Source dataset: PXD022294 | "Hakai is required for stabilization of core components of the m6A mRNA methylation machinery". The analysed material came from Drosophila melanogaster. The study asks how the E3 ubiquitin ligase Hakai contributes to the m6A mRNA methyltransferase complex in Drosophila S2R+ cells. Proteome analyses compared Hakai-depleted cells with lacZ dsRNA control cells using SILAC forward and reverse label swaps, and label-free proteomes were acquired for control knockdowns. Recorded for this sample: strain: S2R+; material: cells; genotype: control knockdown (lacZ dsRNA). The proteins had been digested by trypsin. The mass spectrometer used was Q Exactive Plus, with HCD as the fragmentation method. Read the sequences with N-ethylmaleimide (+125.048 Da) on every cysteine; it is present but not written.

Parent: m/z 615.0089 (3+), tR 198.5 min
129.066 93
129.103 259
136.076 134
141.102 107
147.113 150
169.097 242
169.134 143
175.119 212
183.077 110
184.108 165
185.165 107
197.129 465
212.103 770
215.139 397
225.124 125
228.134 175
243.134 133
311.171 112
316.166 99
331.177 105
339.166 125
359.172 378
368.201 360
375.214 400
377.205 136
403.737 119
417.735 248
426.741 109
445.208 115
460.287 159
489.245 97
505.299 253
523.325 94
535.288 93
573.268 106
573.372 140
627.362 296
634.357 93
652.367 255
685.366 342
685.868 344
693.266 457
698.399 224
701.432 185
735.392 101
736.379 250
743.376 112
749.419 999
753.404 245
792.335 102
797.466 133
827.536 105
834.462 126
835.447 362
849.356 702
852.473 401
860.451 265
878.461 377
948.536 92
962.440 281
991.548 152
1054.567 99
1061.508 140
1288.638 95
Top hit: QLFHLNVIEPFSGTLK (prob. 90%)
Mods: none | Formula: C87H135N21O23 | Error: +0.5 ppm | Explained intensity: 40% | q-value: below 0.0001 | Measured neutral mass: 1842.005 Da | Residues the ladder does not order: Q1-N6, S12-L15
Identified fragments:
- 749.419: y7
- 852.473: b7
- 375.214: y7++
- 878.461: y8
- 835.447: b7-NH3
- 368.201: b6-H2O++
- 860.451: y8-H2O
- 129.103: y1-H2O
- 652.367: y6
- 505.299: y5
- 736.379: b6-NH3
- 417.735: b7-H2O++
- 753.404: b6
- 991.548: y9
- 147.113: y1
- 377.205: b6++
- 834.462: b7-H2O
- 225.124: b2-NH3
- 426.741: b7++
- 735.392: b6-H2O
- 634.357: y6-H2O
- 948.536: b8-NH3